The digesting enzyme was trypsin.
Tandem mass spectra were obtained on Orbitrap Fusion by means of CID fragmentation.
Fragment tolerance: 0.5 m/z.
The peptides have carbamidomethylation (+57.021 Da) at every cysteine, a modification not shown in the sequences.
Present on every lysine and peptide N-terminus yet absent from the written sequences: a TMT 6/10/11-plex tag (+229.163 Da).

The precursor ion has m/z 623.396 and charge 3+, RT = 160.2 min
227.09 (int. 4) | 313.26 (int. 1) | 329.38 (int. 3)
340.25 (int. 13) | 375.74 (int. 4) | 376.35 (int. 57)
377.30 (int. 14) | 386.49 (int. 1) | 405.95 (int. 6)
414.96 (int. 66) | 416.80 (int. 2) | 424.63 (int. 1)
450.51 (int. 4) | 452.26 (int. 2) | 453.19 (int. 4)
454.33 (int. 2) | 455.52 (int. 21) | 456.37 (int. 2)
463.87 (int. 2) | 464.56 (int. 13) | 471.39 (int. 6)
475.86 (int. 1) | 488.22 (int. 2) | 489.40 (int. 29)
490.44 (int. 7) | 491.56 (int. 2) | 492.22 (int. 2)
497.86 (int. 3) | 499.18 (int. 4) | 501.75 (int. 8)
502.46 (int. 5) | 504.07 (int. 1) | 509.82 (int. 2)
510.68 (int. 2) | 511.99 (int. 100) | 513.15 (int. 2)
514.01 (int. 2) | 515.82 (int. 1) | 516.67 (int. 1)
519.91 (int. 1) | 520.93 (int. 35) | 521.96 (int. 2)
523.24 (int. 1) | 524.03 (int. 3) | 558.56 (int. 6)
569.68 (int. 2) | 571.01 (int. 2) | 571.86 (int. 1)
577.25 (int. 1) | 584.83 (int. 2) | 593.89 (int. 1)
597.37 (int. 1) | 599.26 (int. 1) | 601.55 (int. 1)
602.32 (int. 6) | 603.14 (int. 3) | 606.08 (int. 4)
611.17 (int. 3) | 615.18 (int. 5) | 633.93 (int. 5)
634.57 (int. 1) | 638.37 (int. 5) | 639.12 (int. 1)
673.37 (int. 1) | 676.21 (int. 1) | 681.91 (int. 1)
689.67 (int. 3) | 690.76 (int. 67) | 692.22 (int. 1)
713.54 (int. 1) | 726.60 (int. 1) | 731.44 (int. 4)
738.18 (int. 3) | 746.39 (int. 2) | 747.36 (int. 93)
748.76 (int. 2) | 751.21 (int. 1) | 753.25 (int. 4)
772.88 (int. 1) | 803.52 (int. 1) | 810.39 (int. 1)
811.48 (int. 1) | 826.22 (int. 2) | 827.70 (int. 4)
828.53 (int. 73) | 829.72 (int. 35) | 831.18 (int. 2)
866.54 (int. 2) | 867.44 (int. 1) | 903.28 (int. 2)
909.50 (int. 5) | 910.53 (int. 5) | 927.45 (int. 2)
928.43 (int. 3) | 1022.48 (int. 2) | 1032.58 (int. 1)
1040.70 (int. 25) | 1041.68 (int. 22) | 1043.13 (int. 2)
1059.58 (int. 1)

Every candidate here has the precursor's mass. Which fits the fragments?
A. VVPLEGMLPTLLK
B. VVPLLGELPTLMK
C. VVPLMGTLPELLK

Answer: C

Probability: 0.99
Peak identities: b8-H2O 2+ at 511.99, b12 2+ at 747.36, y5 at 828.53, b11 2+ at 690.76, y5 2+ at 414.96, y1 at 376.35, b8 2+ at 520.93, y5 M+1 at 829.72, y2 at 489.40, b8 at 1040.70, b7-H2O 2+ at 455.52, y1 M+1 at 377.30, b7 2+ at 464.56, y2 M+1 at 490.44, y3 at 602.32, b4 at 638.37, b10 2+ at 633.93, y4 at 731.44, y3 M+1 at 603.14, b1 at 329.38, b7 at 927.45